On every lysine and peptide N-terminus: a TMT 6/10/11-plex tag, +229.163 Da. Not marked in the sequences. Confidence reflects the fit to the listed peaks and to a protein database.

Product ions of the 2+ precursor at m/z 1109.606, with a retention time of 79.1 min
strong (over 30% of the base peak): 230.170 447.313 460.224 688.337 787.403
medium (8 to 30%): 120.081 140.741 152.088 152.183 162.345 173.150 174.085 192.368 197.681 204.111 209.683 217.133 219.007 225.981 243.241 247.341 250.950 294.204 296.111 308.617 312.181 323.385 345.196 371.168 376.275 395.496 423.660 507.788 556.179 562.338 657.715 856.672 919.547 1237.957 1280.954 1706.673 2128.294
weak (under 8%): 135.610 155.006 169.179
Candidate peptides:
  DDIDVVAINDPFIDAK | 99%
Elemental formula: C94[13C]8H162N20[15N]2O32 | Theoretical neutral mass: 2217.1935 Da | Intensity explained: 48% | Bond coverage: 8 of 15 | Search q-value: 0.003 | Protein: Glyceraldehyde-3-phosphate dehydrogenase (KIW84_010293, A0A9D5BDK3) | Position in protein: 106-121 | Taxon: Pisum sativum | Measured neutral mass: 2217.197 Da | Residues the ladder does not order: I3-D4, V6-D10, P11-I13
Peak annotations: b4 at 688.337, cleaved tag at 230.170, b2 at 460.224, y2 at 447.313, b5 at 787.403, y6 at 919.547, y1 at 376.275, y3 at 562.338, b1 at 345.196, immonium F at 120.081

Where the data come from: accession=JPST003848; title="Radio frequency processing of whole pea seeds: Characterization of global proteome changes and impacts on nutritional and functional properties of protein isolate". In terms of species, the sample is from Lathyrus oleraceus subsp. oleraceus. Sample conditions: material: seed protein isolate. Enzyme used for proteolysis: trypsin. Spectra were recorded on Q Exactive using HCD fragmentation.